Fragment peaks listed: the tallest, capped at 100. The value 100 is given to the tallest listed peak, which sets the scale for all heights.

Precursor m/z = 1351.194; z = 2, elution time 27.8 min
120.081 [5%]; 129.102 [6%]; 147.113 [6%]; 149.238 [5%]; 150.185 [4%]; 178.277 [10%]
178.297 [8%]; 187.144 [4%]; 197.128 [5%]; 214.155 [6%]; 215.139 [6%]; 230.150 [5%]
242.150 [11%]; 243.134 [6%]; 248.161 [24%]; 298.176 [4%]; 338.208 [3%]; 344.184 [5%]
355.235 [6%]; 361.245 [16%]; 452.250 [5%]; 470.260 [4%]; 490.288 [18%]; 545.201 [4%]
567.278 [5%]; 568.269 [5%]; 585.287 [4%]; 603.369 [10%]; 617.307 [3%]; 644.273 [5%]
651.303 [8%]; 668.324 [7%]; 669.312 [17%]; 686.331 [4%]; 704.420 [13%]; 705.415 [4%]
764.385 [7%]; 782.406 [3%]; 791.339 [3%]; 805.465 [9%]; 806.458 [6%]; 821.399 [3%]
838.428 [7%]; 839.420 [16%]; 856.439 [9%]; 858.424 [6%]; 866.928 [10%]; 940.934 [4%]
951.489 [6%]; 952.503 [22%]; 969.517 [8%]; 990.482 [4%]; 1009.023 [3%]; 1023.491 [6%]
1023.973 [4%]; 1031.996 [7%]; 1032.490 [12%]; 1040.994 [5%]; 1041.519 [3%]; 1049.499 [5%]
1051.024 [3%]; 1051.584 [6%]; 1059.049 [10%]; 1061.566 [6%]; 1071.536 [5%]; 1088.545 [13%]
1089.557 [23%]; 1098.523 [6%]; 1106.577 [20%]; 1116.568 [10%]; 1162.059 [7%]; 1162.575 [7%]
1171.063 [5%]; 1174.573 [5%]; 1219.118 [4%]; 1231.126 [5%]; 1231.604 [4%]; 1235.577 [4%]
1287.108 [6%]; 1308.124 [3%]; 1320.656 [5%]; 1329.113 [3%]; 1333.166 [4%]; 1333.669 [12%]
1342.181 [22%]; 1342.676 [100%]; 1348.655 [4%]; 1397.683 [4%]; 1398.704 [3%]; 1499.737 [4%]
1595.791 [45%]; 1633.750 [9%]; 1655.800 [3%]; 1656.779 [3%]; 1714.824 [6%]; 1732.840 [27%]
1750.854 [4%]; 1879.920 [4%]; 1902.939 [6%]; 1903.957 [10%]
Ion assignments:
- y1 +K, 147.11
- y2 +T, 248.16
- y3 +I, 361.25
- y4 +E, 490.29
- y5 +L, 603.37
- y6 +T, 704.42
- y7 +T, 805.47
- y9 +VF, 1051.58
- y12 +C[+57.0215]GE, 1397.68
- y14 +PT, 1595.79
- y15 +H, 1732.84
- y15++, 866.93
- y17 +GI, 1902.94
- y19++ +TI, 1059.05
- y20++ +D, 1116.57
- b2 +QL, 242.15
- b3 +L, 355.24
- b4 +D, 470.26
- b5 +D, 585.29
- b6 +T, 686.33
- b8 +IG, 856.44
- b9 +I, 969.52
- b10 +H, 1106.58
- b21++, 1171.06
- y1-H2O, 129.10
- y2-H2O, 230.15
- y15-H2O, 1714.82
- y15-NH3++, 858.42
- b3-NH3, 338.21
- b4-H2O, 452.25
- b5-H2O, 567.28
- b5-NH3, 568.27
- b6-H2O, 668.32
- b6-NH3, 669.31
- b7-NH3, 782.41
- b8-H2O, 838.43
- b8-NH3, 839.42
- b9-NH3, 952.50
- b10-NH3, 1089.56
- b15-NH3, 1633.75
- b17-NH3, 1879.92
- b18-H2O++, 990.48
- b19-H2O++, 1040.99
- b21-H2O++, 1162.06
- b21-NH3++, 1162.58
- b22-NH3++, 1219.12
- a2, 214.16
- precursor-H2O++, 1342.18
- precursor-NH3++, 1342.68
- int(TI-CO), 187.14
- int(TI-H2O), 197.13
- int(TI), 215.14
- int(LE), 243.13
- int(PTC[+57.0215]GE), 545.20
- int(PTC[+57.0215]GEV), 644.27
- immonium F, 120.08
- y17 13C, 1903.96
What it could be:
1) QLLDDTIGIHPTC[+57.0215]GEVFTTLEITK (0.99)
PTMs: carbamidomethylation on C13
Molecular formula: C119H193N29O40S
Bond coverage: 18 of 23
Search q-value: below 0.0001
Protein: Thioredoxin reductase 3 (Txnrd3, Q99MD6)
Species: Mus musculus
Measured neutral mass: 2700.373 Da

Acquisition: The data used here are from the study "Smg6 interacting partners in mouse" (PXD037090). Taxonomy: Mus musculus. Conditions of this sample: material: chromatoid body from testis; genotype: control (Smg6 floxed, Ngn3-Cre negative); extract: DDX4 immunoprecipitation (chromatoid body isolation). The protease here was trypsin. Fragmentation was carried out by HCD, with LTQ Orbitrap Elite as the instrument.